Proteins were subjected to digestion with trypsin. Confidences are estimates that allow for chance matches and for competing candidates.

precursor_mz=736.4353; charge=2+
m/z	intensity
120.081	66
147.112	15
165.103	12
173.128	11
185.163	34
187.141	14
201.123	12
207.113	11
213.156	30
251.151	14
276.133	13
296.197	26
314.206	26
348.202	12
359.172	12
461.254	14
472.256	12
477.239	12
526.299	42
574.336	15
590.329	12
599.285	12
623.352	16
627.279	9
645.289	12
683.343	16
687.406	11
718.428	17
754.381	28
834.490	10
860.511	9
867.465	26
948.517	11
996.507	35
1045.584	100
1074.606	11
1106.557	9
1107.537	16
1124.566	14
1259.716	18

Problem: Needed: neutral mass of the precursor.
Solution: 1470.856 Da, from (m/z − 1.00728) × 2.

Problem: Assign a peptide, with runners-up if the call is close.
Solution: LVTLPNFIIGWAK (confidence 0.99)

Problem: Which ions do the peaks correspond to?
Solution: imm(F) (120.081), y1 (147.112), a2 (185.163), y2-NH3 (201.123), b2 (213.156), b3-H2O (296.197), b3 (314.206), int PNF (359.172), y4 (461.254), int LPNF (472.256), y5 (574.336), y6 (687.406), y7 (834.490), y8 (948.517), y9 (1045.584), y11 (1259.716)
Probably mixed in: LSFQELAYEIMK (2+, m/z 736.38): y5 (683.343), y6 (754.381), y7 (867.465), y8 (996.507), y9 (1124.566)